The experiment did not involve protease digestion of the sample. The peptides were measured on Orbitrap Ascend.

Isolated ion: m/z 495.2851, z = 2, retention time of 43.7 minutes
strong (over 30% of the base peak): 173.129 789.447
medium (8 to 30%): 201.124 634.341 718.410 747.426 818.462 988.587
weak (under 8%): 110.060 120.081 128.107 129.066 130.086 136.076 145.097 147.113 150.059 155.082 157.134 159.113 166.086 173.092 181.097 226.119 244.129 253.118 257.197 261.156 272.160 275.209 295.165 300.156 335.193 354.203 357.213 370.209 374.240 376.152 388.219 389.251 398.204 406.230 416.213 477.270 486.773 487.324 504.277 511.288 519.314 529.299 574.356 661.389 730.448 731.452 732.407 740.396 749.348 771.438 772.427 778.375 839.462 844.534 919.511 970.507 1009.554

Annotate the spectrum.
{"internal-AG": 129.066, "y1-NH3+": 130.086, "y1+": 147.113, "a2+": 173.129, "b2+": 201.124, "y2-NH3+": 244.129, "y2+": 261.156, "b3+": 272.160, "y3-NH3+": 357.213, "y3+": 374.240, "a5+": 388.219, "b5-H2O+": 398.204, "b5+": 416.213, "precursor-NH3++": 486.773, "y4+": 487.324, "y5+": 574.356, "y6+": 661.389, "y7+": 718.410, "y8-H2O+": 771.438, "y8-NH3+": 772.427, "y8+": 789.447}

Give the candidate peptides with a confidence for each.
- SIAGSSIINK (prob. 99%)
Further peaks fit a co-eluting peptide: ATAIDIATSK/2 at m/z 495.78, with b2+ 173.092, y3+ 335.193, y4+ 406.230, y5+ 519.314, y6+ 634.341, y7+ 747.426, y8+ 818.462, y9+ 919.511